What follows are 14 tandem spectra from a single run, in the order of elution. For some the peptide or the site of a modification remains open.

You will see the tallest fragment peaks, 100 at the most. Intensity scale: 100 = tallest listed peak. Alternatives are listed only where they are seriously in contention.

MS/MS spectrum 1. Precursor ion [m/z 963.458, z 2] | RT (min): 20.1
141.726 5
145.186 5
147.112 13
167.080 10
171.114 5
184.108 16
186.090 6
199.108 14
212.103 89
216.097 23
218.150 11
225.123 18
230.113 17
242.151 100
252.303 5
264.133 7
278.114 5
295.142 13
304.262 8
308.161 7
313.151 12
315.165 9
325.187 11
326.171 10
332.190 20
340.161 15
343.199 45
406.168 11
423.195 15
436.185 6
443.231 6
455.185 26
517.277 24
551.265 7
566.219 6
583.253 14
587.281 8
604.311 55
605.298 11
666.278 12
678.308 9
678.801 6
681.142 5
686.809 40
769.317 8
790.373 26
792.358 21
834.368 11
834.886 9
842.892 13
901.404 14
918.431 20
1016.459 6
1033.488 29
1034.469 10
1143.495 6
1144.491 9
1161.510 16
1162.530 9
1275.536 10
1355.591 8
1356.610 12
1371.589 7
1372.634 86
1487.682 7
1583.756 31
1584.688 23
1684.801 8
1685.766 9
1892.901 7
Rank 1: IQTPNPNQDQWSGQNAK (prob. 99%)
Mods: none | Molecular formula: C81H124N26O29 | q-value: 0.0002
Ions assigned:
* 242.151 = b2
* 212.103 = PN internal
* 1372.634 = y12
* 604.311 = y6
* 343.199 = b3
* 686.809 = y12++
* 1033.488 = y9
* 790.373 = y7
* 517.277 = y5
* 792.358 = y14++
* 918.431 = y8
* 332.190 = y3
* 225.123 = b2-NH3
* 230.113 = QT internal
* 184.108 = PN-CO internal
* 1161.510 = y10
* 340.161 = PNQ internal
* 199.108 = TP internal
* 901.404 = y8-NH3
* 147.112 = y1
* 295.142 = TPN-H2O internal
* 842.892 = y15++
* 313.151 = TPN internal
* 218.150 = y2
* 325.187 = b3-H2O
* 834.368 = y15-NH3++
* 326.171 = b3-NH3
* 678.308 = y12-NH3++
* 315.165 = y3-NH3
* 1144.491 = y10-NH3
* 587.281 = y6-NH3
* 1355.591 = y12-NH3
* 1016.459 = y9-NH3
* 443.231 = y4-NH3
* 186.090 = GQ internal
* 171.114 = TP-CO internal

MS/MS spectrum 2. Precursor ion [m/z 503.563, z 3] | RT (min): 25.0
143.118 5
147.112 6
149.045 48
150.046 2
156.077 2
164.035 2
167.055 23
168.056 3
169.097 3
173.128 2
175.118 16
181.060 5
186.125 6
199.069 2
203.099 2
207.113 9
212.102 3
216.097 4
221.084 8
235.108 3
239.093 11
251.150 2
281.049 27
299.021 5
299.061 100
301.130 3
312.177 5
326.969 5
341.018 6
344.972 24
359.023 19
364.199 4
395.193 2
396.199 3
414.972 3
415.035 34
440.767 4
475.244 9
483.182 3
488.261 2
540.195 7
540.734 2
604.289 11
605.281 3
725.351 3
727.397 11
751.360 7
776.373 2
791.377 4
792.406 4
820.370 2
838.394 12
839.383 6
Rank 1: QQEDGISFEYHR (prob. 90%)
Mods: none | Molecular formula: C65H93N19O23 | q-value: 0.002
Ions assigned:
* 175.118 = y1
* 838.394 = y6
* 604.289 = y4
* 475.244 = y3
* 751.360 = y5
* 312.177 = y2
* 483.182 = b4-H2O
* 820.370 = y6-H2O

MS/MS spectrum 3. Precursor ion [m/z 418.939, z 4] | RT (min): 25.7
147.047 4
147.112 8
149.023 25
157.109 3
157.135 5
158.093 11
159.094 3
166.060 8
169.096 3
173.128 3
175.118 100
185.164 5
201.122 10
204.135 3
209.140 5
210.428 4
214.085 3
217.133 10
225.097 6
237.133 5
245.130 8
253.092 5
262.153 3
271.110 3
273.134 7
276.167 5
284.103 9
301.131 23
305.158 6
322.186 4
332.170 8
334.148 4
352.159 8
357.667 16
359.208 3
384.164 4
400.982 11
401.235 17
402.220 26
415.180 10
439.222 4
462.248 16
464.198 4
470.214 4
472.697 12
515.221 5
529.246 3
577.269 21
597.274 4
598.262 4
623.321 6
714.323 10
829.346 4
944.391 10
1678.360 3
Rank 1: LSVAPEMDIMDYC(cam)K via the M+1 peak (prob. 40%)
Ions assigned:
* 472.697 = y7++
* 201.122 = b2
* 415.180 = y6++
* 944.391 = y7
* 147.112 = y1
* 829.346 = y6
* 470.214 = y3
* 173.128 = a2

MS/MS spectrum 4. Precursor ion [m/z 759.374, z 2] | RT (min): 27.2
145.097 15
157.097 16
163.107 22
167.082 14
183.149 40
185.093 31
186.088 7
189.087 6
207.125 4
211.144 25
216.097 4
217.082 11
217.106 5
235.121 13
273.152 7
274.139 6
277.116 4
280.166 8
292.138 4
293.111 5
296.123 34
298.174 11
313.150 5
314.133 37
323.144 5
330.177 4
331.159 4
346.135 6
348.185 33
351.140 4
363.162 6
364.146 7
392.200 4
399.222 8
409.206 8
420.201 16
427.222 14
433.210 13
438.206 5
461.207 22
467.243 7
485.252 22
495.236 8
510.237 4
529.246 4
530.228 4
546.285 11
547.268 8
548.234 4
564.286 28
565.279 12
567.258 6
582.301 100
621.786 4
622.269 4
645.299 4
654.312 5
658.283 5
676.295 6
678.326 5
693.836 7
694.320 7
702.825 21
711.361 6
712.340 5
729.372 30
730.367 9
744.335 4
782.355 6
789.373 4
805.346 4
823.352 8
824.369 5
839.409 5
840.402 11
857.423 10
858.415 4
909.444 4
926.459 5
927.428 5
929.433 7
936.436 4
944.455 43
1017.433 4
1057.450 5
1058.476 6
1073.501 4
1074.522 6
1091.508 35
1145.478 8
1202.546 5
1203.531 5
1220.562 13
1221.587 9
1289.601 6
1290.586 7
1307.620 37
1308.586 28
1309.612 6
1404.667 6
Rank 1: none found

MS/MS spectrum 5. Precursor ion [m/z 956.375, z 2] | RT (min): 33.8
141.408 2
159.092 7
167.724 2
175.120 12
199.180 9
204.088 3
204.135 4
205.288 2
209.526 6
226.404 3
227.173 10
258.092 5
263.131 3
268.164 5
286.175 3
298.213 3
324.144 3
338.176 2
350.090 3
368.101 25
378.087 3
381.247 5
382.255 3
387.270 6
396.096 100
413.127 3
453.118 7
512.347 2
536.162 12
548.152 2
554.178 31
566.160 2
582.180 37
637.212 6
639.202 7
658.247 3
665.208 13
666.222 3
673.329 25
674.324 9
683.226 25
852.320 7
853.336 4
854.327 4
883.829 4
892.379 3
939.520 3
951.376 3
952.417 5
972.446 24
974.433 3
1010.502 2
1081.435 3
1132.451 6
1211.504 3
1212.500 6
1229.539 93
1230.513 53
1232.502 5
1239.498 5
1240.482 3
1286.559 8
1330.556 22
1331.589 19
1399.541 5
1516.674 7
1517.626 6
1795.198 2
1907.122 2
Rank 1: C(pyrocam)DHWTPC(cam)PSDTYAYR (prob. 70%)
Ions assigned:
* 396.096 = b3
* 1229.539 = y10
* 582.180 = b4
* 683.226 = b5
* 673.329 = y5
* 368.101 = a3
* 972.446 = y8
* 1330.556 = y11
* 665.208 = b5-H2O
* 175.120 = y1
* 159.092 = Imm-W
* 1516.674 = y12
* 1132.451 = y9
* 1212.500 = y10-NH3
* 258.092 = PC(cam) internal
* 324.144 = HW internal
* 378.087 = b3-H2O
* 1211.504 = y10-H2O
* 338.176 = y2

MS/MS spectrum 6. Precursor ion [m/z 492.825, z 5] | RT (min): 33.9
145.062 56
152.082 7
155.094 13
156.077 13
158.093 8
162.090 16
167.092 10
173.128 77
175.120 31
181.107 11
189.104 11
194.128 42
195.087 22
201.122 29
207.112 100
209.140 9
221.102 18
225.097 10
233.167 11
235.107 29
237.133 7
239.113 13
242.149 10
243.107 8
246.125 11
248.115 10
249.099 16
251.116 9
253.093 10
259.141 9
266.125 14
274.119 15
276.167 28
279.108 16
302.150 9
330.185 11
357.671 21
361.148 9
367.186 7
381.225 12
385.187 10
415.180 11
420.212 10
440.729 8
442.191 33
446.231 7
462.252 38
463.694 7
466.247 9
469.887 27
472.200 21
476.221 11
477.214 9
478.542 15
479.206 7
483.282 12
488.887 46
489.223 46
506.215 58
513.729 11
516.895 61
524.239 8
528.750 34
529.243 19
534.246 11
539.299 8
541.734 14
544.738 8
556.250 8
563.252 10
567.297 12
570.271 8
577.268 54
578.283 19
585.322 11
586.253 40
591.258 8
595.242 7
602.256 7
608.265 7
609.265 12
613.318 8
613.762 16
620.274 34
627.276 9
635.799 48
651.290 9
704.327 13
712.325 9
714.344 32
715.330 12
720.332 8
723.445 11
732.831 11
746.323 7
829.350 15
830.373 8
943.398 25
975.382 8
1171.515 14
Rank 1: none found

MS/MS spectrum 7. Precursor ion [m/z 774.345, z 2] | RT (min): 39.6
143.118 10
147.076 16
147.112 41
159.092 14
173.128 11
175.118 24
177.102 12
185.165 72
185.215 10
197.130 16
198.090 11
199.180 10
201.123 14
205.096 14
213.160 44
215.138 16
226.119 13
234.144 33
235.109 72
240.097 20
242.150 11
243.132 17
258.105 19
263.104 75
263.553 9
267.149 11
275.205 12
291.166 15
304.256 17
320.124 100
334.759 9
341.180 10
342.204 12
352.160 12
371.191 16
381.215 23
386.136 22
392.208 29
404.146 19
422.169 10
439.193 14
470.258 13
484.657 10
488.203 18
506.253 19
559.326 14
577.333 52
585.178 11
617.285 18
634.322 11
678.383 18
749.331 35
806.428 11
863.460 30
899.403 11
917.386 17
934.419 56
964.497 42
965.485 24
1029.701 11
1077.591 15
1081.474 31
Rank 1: DFGFFGQN(deam)QNTGSK (prob. 95%)
Mods: deamidation on N8 | Molecular formula: C68H94N18O24 | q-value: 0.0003
Ions assigned:
* 320.124 = b3
* 263.104 = b2
* 235.109 = a2
* 934.419 = y9
* 147.112 = y1
* 749.331 = y7
* 234.144 = y2
* 1081.474 = y10
* 392.208 = y4
* 506.253 = y5
* 617.285 = y6-NH3
* 917.386 = y9-NH3
* 291.166 = y3
* 634.322 = y6

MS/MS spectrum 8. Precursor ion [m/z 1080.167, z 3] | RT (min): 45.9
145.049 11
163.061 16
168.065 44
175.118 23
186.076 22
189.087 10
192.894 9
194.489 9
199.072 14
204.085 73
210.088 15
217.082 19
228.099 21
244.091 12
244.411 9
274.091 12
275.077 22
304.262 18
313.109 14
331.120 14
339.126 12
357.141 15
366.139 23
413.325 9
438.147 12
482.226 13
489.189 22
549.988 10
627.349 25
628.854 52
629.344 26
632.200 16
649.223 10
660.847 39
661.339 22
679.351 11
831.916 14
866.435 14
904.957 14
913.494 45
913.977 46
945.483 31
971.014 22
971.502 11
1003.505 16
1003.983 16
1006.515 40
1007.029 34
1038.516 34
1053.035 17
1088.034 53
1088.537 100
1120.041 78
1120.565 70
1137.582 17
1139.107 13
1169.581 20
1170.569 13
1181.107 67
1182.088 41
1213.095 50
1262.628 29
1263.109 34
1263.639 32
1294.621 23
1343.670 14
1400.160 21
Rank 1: ASSENC(cam)YSVYADQVNIDYLM(ox)NRPQNLR via the M+2 peak (prob. 90%)
Mods: carbamidomethylation on C6 and oxidation on M20 | Molecular formula: C136H210N40O48S2 | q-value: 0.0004
Ions assigned:
* 1120.041 = y18++
* 1213.095 = y20++
* 1006.515 = y17-CH4SO++
* 660.847 = y10++
* 1038.516 = y17++
* 945.483 = y15++
* 1262.628 = y21-CH4SO++
* 627.349 = y5
* 1294.621 = y21++
* 175.118 = y1
* 489.189 = b5
* 228.099 = b3-H2O
* 1169.581 = y19++
* 1137.582 = y19-CH4SO++
* 632.200 = b6-NH3
* 357.141 = b4-H2O
* 831.916 = y13++
* 649.223 = b6

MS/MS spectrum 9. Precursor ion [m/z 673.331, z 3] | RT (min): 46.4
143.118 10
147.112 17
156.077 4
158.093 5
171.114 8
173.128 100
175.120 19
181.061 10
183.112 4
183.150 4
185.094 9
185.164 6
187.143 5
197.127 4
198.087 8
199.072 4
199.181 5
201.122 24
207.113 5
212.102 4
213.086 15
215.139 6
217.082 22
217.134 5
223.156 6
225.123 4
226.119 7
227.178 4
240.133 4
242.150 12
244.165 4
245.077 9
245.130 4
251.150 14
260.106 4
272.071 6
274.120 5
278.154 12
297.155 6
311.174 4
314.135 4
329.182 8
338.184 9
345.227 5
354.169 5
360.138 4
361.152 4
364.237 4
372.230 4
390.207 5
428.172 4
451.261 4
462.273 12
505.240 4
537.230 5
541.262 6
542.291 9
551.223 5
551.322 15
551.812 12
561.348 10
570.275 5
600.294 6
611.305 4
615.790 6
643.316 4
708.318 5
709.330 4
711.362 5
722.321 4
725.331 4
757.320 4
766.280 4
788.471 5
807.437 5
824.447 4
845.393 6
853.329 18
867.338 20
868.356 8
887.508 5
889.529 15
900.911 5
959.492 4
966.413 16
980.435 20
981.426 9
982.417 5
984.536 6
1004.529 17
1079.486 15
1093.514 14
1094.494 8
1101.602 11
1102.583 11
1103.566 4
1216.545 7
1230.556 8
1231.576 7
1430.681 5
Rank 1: unassigned

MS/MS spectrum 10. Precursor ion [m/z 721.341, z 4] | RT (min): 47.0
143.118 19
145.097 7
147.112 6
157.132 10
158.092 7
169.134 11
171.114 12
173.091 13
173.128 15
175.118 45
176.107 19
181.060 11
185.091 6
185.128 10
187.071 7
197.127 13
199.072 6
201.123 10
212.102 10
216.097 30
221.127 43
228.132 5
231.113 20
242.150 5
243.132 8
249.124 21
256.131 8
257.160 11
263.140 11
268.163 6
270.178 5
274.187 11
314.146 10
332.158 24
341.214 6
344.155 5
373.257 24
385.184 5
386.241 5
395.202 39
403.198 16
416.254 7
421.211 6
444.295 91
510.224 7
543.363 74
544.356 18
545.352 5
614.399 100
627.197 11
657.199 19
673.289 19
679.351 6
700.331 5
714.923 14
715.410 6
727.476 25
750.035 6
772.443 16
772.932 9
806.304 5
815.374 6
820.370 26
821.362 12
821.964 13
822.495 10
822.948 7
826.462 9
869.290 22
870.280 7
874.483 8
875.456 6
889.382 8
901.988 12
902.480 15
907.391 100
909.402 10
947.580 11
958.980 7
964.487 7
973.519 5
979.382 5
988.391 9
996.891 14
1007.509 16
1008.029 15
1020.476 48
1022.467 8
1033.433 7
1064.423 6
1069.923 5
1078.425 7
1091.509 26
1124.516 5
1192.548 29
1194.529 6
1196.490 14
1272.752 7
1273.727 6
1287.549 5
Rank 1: SQQSSDPDPNC(cam)VDRPVEGYLAVAVVR, carrying an aluminium ion in place of three protons (+23.958 Da) at an undetermined site (prob. 90%)
Ions assigned:
* 614.399 = y6
* 444.295 = y4
* 543.363 = y5
* 175.118 = y1
* 216.097 = b2
* 727.476 = y7
* 373.257 = y3
* 869.290 = b8
* 657.199 = b6
* 772.443 = y14++
* 714.923 = y13++
* 996.891 = b18++
* 821.964 = y15++
* 901.988 = y16++
* 947.580 = y9
* 257.160 = y2-NH3
* 274.187 = y2
* 988.391 = b18-NH3++
* 1272.752 = y12
* 158.092 = y1-NH3
* 1078.425 = b19++
* 199.072 = b2-NH3
* 242.150 = AVA internal
* 1069.923 = b19-NH3++
* 344.155 = b3

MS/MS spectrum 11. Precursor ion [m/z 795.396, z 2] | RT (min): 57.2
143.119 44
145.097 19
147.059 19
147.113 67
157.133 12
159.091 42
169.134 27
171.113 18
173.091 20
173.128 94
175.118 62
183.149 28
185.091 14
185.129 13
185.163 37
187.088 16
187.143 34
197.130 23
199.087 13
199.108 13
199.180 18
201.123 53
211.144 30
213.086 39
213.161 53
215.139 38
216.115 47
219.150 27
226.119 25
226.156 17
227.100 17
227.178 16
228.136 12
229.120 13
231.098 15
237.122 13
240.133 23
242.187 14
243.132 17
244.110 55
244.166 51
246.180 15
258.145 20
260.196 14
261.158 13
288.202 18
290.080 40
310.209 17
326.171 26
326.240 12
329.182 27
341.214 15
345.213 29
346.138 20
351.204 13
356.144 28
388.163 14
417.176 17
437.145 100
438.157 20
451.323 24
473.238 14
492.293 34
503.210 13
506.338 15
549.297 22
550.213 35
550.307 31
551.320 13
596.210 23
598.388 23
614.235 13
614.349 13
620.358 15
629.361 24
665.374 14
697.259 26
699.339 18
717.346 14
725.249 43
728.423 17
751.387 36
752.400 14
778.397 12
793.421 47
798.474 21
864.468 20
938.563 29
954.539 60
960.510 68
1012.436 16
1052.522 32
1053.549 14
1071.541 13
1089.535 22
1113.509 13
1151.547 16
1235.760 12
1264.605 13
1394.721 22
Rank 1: GWGSIEPEEFLTPK (prob. 99%)
Mods: none | Molecular formula: C74H108N16O23 | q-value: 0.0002
Ions assigned:
* 960.510 = y8
* 147.113 = y1
* 244.110 = b2
* 244.166 = y2
* 216.115 = a2
* 159.091 = Imm-W
* 345.213 = y3
* 1089.535 = y9
* 226.156 = y2-H2O
* 388.163 = b4
* 1071.541 = y9-H2O

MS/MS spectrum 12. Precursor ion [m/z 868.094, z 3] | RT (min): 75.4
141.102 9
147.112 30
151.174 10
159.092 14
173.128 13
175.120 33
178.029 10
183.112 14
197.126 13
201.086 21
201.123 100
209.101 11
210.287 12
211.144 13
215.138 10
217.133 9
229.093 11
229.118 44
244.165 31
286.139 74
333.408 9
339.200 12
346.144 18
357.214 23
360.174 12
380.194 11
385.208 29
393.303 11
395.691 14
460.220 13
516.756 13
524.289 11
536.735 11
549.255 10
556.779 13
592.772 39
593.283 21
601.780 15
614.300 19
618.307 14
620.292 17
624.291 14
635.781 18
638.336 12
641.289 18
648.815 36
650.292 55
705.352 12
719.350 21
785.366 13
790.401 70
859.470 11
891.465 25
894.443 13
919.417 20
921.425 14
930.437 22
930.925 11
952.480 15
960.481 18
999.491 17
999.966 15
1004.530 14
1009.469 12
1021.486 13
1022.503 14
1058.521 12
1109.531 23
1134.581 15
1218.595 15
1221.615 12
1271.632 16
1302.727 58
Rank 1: HAAPGDAVAEIDALYDVYLDVQEK (prob. 40%)
Ions assigned:
* 147.112 = y1
* 719.350 = b8
* 919.417 = b10
* 1271.632 = y10
* 1218.595 = b13
* 618.307 = y5
* 395.691 = b9++
* 894.443 = y7
* 516.756 = b11++
* 460.220 = b10++
* 360.174 = b8++
* 209.101 = b2

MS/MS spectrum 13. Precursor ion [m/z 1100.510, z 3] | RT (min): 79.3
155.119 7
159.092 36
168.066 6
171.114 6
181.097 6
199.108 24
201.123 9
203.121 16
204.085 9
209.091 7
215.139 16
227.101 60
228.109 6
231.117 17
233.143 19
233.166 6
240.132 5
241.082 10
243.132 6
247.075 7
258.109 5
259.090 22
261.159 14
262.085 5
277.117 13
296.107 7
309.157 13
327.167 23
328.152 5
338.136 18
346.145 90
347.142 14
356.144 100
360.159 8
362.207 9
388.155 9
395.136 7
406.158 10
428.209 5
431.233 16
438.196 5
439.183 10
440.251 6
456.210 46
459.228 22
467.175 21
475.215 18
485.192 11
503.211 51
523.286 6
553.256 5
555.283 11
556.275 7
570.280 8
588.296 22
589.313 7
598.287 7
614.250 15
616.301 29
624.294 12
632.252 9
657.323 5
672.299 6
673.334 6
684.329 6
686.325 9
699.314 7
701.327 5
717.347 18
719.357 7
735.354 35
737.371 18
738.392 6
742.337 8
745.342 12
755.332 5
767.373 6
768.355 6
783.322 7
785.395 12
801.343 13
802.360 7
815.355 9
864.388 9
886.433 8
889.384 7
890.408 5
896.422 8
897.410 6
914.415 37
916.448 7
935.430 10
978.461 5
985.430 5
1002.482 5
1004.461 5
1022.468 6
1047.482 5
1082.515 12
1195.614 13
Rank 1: VMDLPTQEPALGTTC(cam)YASGWGSIEPEEFLT (prob. 90%)
Mods: carbamidomethylation on C15 | Molecular formula: C146H219N33O50S2 | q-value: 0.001
Ions assigned:
* 356.144 = EPE internal
* 346.145 = b3
* 503.211 = PEEF internal
* 456.210 = PTQE internal
* 914.415 = b8
* 159.092 = Imm-W
* 735.354 = y6
* 327.167 = PTQ internal
* 459.228 = b4
* 717.347 = y6-H2O
* 338.136 = EPE-H2O internal
* 231.117 = b2
* 431.233 = a4
* 215.139 = y2-H2O
* 203.121 = a2
* 1195.614 = b11
* 309.157 = PTQ-H2O internal
* 624.294 = PTQEPA internal
* 1082.515 = b10
* 785.395 = b7
* 406.158 = EEF internal
* 362.207 = y3-H2O
* 864.388 = y7
* 896.422 = b8-H2O
* 360.159 = MDL internal
* 886.433 = a8
* 395.136 = C(cam)YA internal
* 556.275 = b5
* 897.410 = b8-NH3
* 767.373 = b7-H2O
* 440.251 = LPTQ internal
* 768.355 = b7-NH3
* 553.256 = PTQEP internal
* 657.323 = b6

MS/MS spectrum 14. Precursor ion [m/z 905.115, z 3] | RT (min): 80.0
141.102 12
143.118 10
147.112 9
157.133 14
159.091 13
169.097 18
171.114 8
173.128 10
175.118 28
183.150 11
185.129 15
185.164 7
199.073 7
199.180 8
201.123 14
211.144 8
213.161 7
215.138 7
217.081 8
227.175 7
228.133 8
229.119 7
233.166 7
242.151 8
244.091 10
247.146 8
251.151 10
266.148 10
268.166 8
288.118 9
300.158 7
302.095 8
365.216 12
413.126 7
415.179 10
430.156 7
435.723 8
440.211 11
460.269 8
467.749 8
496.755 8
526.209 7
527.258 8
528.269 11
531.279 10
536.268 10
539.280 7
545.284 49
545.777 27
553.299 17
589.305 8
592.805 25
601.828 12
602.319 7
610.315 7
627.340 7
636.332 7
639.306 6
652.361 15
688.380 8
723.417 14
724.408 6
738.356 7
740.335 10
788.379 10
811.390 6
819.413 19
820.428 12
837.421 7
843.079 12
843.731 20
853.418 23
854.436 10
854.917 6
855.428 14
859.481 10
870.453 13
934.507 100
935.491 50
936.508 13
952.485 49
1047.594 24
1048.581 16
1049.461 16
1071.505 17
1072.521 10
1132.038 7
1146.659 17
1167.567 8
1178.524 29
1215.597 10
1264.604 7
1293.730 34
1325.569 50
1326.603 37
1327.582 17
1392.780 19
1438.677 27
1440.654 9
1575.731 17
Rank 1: IAPPAVC(cam)QSIVHLFEDDMVEVWR via the M+2 peak (prob. 50%); else IAPPAVC(cam)Q(deam)SIVHLFEDDMVEVWR via the M+1 peak (prob. 45%)
Ions assigned for the leading candidate:
* 1325.569 = y10
* 1178.524 = y9
* 175.118 = y1
* 1438.677 = y11
* 819.413 = y6
* 1575.731 = y12
* 1049.461 = y8
* 185.129 = b2
* 157.133 = a2
* 159.091 = Imm-W
* 365.216 = PPAV internal
* 843.079 = y21+++
* 1215.597 = y20++
* 788.379 = y12++
* 266.148 = APP internal
* 1167.567 = b21-NH3++
* 589.305 = y4
* 688.380 = y5
* 268.166 = PAV internal
* 460.269 = y3
* 837.421 = b8

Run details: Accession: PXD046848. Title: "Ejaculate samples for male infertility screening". This one is from Homo sapiens. Sample conditions: material: seminal plasma; clinical group: healthy normozoospermic fertile. Proteolytic enzyme: trypsin. The data come from Q Exactive HF.